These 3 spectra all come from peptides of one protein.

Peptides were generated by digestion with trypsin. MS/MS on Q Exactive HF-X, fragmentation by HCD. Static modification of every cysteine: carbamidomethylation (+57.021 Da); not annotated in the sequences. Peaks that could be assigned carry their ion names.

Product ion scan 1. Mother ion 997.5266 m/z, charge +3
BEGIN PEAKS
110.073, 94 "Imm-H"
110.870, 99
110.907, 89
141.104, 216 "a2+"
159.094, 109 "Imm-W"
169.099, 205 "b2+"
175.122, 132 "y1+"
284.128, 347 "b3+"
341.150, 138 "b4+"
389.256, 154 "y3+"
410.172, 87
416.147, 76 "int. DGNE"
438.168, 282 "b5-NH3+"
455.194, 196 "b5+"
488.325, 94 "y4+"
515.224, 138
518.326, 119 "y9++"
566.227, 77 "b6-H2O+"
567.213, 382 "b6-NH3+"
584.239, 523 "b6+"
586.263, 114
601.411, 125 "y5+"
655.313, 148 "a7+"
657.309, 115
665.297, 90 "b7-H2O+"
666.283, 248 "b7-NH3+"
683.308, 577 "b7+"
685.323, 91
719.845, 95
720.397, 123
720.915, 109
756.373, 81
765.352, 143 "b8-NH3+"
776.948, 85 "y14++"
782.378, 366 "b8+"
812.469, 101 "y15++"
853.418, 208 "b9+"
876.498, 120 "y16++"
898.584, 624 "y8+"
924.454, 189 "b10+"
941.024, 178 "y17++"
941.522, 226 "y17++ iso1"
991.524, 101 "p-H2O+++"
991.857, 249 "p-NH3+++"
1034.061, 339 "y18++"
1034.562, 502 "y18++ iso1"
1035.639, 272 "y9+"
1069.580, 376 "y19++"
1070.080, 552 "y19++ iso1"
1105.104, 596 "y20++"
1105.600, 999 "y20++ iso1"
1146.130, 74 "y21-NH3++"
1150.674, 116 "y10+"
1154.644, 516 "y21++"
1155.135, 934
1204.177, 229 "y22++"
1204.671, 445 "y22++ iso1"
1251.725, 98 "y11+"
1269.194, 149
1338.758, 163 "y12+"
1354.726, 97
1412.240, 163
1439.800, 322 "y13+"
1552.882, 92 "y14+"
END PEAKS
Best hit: PADGNEVVAAWEQAITSTDHPTVLVLTR
Confidence in the match: near certain
Lower-ranked matches: -

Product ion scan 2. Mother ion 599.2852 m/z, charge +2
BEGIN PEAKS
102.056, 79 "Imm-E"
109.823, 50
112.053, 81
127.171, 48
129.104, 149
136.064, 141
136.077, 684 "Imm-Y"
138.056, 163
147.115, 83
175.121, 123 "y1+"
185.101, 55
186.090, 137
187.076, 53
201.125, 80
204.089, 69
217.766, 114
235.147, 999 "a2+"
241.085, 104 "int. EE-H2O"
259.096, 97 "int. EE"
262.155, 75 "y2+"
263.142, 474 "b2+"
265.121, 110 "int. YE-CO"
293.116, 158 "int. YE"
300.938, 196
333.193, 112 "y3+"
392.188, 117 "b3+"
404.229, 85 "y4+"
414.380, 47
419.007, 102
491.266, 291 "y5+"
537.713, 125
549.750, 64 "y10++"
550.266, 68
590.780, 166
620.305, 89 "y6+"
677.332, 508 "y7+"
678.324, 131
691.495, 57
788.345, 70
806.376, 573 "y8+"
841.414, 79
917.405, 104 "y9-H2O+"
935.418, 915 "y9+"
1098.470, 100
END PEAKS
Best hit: VYEEGESAASR
Confidence in the match: near certain
Lower-ranked matches: -

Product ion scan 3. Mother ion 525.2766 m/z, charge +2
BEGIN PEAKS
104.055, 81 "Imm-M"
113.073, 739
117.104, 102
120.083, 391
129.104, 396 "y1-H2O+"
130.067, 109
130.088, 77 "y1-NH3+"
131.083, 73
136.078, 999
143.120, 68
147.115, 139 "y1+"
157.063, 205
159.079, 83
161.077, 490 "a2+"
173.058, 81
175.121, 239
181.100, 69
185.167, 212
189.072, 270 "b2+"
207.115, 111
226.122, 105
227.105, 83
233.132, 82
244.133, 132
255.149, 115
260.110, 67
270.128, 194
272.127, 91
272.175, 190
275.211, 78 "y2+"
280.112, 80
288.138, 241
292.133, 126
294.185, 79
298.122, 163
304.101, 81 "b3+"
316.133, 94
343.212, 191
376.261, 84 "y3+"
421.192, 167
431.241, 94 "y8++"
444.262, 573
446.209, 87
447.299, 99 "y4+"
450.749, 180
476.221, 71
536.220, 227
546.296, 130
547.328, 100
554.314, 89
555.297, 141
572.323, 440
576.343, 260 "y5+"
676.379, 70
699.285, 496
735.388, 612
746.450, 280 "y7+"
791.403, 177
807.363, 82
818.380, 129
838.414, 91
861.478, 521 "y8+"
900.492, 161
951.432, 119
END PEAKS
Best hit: GMDGIEATKK
Confidence in the match: near certain
Lower-ranked matches: -

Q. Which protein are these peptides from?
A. Transketolase (tkt, A0AAW8R8E8, Carnobacterium divergens).

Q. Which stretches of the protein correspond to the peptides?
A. GMDGIEATKK (267-276), VYEEGESAASR (346-356), PADGNEVVAAWEQAITSTDHPTVLVLTR (492-519).

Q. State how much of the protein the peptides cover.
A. 7% coverage, from 49 of 663 residues.